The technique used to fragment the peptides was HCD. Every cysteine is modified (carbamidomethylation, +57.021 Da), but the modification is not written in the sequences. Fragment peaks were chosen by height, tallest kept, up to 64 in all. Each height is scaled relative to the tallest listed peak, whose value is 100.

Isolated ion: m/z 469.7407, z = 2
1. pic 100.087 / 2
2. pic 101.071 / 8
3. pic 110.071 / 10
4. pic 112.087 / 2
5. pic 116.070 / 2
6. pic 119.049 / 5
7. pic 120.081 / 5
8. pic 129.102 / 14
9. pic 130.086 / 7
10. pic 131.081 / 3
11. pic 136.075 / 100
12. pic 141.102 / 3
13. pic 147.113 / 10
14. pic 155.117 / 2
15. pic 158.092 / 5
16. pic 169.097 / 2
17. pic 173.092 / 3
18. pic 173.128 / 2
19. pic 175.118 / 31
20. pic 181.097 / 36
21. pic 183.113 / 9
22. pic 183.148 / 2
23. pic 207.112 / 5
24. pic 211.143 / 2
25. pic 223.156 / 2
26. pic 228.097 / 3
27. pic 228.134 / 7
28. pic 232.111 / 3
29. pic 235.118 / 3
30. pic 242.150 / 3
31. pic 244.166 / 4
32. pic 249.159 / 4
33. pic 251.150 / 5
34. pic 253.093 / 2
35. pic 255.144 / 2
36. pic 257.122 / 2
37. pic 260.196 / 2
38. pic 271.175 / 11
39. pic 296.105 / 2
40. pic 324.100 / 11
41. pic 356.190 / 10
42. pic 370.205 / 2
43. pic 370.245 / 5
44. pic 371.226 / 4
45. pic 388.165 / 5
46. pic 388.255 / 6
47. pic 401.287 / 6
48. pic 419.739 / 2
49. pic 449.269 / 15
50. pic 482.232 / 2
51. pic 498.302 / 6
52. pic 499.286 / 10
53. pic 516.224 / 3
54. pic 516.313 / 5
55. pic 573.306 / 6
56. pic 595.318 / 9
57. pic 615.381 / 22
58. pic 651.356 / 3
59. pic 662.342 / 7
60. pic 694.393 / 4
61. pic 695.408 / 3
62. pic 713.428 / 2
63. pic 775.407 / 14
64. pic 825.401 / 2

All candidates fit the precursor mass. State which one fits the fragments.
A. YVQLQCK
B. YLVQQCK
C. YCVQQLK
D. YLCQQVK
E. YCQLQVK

C, namely YCVQQLK.

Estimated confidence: 99%
Ions assigned: 136.08: immonium Y; 615.38: y5; 129.10: y1-H2O; 775.41: y6; 324.10: b2; 499.29: y4-NH3; 147.11: y1; 356.19: internal VQQ; 101.07: immonium Q; 130.09: y1-NH3; 498.30: y4-H2O; 388.26: y3; 516.31: y4; 388.17: internal CVQ; 370.25: y3-H2O; 371.23: y3-NH3; 516.22: internal CVQQ; 260.20: y2; 296.11: a2; 370.21: internal QQL